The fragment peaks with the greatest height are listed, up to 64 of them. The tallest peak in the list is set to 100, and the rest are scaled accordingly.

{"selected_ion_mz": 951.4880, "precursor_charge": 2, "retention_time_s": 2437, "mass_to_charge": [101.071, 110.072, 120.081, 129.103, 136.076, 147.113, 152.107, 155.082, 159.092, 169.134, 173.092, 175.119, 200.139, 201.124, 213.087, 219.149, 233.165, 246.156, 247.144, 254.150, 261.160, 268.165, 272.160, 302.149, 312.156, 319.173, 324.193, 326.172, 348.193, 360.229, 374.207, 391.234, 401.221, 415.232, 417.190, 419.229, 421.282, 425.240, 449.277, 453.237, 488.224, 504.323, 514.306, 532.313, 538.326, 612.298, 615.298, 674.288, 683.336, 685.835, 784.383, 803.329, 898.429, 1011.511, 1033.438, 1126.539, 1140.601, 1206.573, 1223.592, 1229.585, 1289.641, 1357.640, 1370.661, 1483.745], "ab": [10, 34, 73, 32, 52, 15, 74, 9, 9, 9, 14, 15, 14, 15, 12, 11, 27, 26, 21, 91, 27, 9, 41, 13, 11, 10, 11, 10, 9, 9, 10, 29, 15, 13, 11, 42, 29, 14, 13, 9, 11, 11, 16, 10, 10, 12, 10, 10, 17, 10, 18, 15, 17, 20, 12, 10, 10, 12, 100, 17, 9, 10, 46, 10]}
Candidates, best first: {"ATVFIFPDLNTGNTTYK": "confident"}
Precursor error: +2.3 ppm
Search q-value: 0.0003
Source protein: Phosphate acetyltransferase (pta, P0A9M8)
Location: 649-665
Neutral mass: 1900.961 Da
Order taken from the database: A1-T2, G12-Y16
Marked peaks: y11+ at 1223.592, b3-H2O+ at 254.150, F immonium at 120.081, Y immonium at 136.076, y12+ at 1370.661, b4+ at 419.229, b3+ at 272.160, y1-H2O+ at 129.103, a4+ at 391.234, int(FI) at 261.160, int(FI-CO) at 233.165, int(VF) at 247.144, y9+ at 1011.511, y7+ at 784.383, y8+ at 898.429, y6+ at 683.336, b5-H2O+ at 514.306, b4-H2O+ at 401.221, int(TV) at 201.124, y1+ at 147.113, b2+ at 173.092, int(PD) at 213.087, y11++ at 612.298, y11-NH3+ at 1206.573, int(VF-CO) at 219.149, b5+ at 532.313, y13+ at 1483.745, int(PDL) at 326.172, y12++ at 685.835, y10+ at 1126.539, int(TVF) at 348.193, b2-H2O+ at 155.082, int(VFI) at 360.229

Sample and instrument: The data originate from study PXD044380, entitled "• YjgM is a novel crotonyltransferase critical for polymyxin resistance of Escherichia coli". The sample was prepared from Escherichia coli. The sample: material: whole-cell protein; genotype: wild type; extract: crotonyl-lysine peptide enrichment. Enzymatic digestion was performed using trypsin. Acquired on Q Exactive with HCD.